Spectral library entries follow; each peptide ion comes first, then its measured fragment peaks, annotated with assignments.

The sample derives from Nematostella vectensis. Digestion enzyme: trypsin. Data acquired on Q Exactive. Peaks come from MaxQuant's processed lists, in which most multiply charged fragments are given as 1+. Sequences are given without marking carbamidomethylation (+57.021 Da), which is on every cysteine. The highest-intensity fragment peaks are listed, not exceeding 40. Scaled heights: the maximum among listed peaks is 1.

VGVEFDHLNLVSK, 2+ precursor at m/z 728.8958
110.0717/0.16 immonium H
120.0811/0.12 immonium F
129.1025/0.39 a(2)
130.0865/0.16 y(1)-NH3
136.0755/0.17
147.1127/0.21 y(1)
157.0973/0.12 b(2)
173.1287/0.68
201.1234/0.24 internal-VE-CO
216.1341/0.11 y(2)-H2O
229.1179/0.07 internal-VE
234.1447/0.43 y(2)
244.1659/0.18
256.1648/0.09 b(3)
265.1180/0.09
286.1403/0.11 internal-GVE
316.1499/0.09
333.2149/0.11 y(3)
355.1980/0.09
560.3374/0.10 y(5)
587.3032/0.09
673.4232/0.08 y(6)
734.3722/0.14
795.4227/0.14
810.4798/0.17 y(7)
897.4380/0.24 b(8)
925.5061/0.12 y(8)
1011.4885/0.10 b(9)
1012.4676/0.12
1072.5729/0.15
1072.5823/0.09 y(9)
1124.5646/0.28 b(10)
1183.6058/0.20 y(10)-H2O
1201.6221/0.25 y(10)
1223.6387/0.13 b(11)
1256.5272/0.17
1258.5201/0.07
1300.6901/0.10 y(11)
1357.7072/0.26 y(12)
1456.7769/1.00 precursor
Chance of being right: 99%

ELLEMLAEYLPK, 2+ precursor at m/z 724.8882
102.0555/0.10 a(1)
104.0528/0.04 immonium M
110.0715/0.20
120.0811/0.31
129.1024/0.40 y(1)-H2O
130.0862/0.08 y(1)-NH3
136.0757/0.31 immonium Y
147.1123/0.15 y(1)
159.0915/0.10
173.1284/0.04
175.1191/0.10
197.1282/0.17
199.1808/0.04
201.1237/0.04
215.1388/0.88 a(2)
225.1225/0.20 b(2)-H2O
226.1549/0.10 y(2)-H2O
243.1337/1.00 b(2)
244.1649/0.75 y(2)
253.2599/0.04
310.2114/0.10
314.1702/0.03 internal-LAE
338.2070/0.18 b(3)-H2O
356.2195/0.15 b(3)
357.2490/0.13 y(3)
364.1505/0.10 internal-AEY
374.1744/0.09 internal-LEM
467.2475/0.18 b(4)-H2O
477.2317/0.05 internal-LAEY
520.3142/0.18 y(4)
598.2875/0.05 b(5)-H2O
649.3556/0.11 y(5)
720.3904/0.31 y(6)
721.3820/0.13
737.3152/0.04
833.4741/0.35 y(7)
850.4060/0.07
964.5181/0.51 y(8)
1093.5548/0.33 y(9)
1206.6384/0.20 y(10)
Chance of being right: 99%